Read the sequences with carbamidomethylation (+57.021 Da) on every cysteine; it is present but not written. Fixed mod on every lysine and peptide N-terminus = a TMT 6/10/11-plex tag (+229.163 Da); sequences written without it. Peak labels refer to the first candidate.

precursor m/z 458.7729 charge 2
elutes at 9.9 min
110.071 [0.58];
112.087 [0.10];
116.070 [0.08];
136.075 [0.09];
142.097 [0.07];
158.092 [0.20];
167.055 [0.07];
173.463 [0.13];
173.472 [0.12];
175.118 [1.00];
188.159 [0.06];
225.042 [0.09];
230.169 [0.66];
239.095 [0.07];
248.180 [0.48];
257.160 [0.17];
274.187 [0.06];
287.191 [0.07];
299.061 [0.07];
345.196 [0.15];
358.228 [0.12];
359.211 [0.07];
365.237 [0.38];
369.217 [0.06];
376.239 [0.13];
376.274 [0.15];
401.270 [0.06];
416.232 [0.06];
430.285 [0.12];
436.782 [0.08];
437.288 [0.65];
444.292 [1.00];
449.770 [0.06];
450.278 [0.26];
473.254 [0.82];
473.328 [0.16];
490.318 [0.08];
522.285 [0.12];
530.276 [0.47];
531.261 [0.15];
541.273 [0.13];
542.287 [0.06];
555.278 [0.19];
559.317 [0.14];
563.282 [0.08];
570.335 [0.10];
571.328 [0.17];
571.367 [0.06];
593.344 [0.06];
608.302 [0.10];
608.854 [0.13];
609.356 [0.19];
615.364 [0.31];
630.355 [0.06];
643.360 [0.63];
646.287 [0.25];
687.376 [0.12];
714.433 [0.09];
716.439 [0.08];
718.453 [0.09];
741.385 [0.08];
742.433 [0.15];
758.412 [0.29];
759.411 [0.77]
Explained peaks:
ion	m/z
immonium R-NH3	112.087
y1-NH3	158.092
y1	175.118
intact tag	230.169
y2-NH3	257.160
y2	274.187
b1	287.191
b2	358.228
y4	444.292
p-H2O++	449.770
b3	473.254
b4	530.276
y5-NH3	542.287
y5	559.317
a5	615.364
y6	630.355
b5	643.360
a6	714.433
b6	742.433
Hits:
* GADGIVR: very high
PTMs: only the fixed ones
Theoretical neutral mass: 915.5341 Da
Mass error: -3.1 ppm
Explained intensity: 45%
Bond coverage: 6 of 6
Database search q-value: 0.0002
Source protein: Cellobiose dehydrogenase-like protein (CTHT_0022390, G0S434)
Protein positions: 611-617
Order taken from the database: none

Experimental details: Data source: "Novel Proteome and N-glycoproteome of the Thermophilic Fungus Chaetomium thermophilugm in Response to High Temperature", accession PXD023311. The sample originates from Thermochaetoides thermophila. Sample conditions: strain: CGMCC 3.17990; material: mycelium; medium: CCM medium; time: 3 days growth; temperature: 30, 50 and 55 °C mixed in one TMT set; fraction: 14. Digestion enzyme: trypsin. Instrument used: Q Exactive Plus. Fragmentation used: HCD.